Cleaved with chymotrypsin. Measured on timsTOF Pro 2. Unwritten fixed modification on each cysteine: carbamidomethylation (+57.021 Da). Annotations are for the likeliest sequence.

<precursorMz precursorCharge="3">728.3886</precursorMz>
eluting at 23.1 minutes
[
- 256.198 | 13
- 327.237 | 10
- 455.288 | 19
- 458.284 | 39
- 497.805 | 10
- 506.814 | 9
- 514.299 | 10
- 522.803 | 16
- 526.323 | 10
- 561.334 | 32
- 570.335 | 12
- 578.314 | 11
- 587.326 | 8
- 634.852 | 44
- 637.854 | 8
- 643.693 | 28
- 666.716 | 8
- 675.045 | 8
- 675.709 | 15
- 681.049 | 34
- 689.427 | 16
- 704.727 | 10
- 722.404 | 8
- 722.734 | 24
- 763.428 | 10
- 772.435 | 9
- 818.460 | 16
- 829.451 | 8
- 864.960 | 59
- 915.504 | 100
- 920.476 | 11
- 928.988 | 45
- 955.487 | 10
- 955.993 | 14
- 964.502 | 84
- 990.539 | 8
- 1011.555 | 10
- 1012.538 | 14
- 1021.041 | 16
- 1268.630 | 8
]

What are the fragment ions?
y5 at 689.427 | y6 +E at 818.460 | y7 +P at 915.504 | y13 2+ at 829.451 | y14 2+ +A at 864.960 | y15 2+ +Q at 928.988 | y16 2+ +A at 964.502 | y17 2+ +I at 1021.041 | b10 at 1011.555 | b12 +QE at 1268.630 | b12 2+ at 634.852 | y9-NH3 2+ at 578.314 | y12-NH3 2+ at 763.428 | y15-NH3 2+ at 920.476 | y16-H2O 2+ at 955.487 | y16-NH3 2+ at 955.993 | y17-NH3 2+ at 1012.538 | precursor-H2O 3+ at 722.404 | precursor-NH3 3+ at 722.734

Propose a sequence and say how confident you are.
AAIAQADRLTQEPESIRKW (prob. 0.99)

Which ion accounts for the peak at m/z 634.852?
mz=634.852; ion=b12 2+; description=the first 12 residues (AAIAQADRLTQE), charge 2+